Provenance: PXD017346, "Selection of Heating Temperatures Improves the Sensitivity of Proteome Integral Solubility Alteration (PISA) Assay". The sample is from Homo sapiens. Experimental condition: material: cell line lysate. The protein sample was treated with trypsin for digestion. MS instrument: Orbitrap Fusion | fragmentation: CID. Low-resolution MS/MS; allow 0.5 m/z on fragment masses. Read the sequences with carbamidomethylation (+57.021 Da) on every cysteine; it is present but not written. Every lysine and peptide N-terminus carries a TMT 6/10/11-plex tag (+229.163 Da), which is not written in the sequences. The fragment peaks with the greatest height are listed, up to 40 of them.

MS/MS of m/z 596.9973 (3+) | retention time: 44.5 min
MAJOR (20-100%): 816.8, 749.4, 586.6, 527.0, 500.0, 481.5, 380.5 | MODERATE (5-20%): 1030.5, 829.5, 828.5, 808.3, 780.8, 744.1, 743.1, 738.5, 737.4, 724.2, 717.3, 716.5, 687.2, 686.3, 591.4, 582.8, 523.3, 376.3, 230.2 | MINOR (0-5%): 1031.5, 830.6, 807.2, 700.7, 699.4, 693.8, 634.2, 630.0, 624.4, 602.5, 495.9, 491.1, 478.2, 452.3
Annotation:
376.3: y1
523.3: y2
624.4: y3
737.4: y4
481.5: y6^2
602.5: y8^2
699.4: b4
828.5: b5
527.0: b7^2
738.5: y4+i
829.5: b5+i
Candidate peptides:
1. LNELESDLTFK with a sodium ion in place of a proton (+21.982 Da); the site is not settled, probability 0.90
Protein's organism: Homo sapiens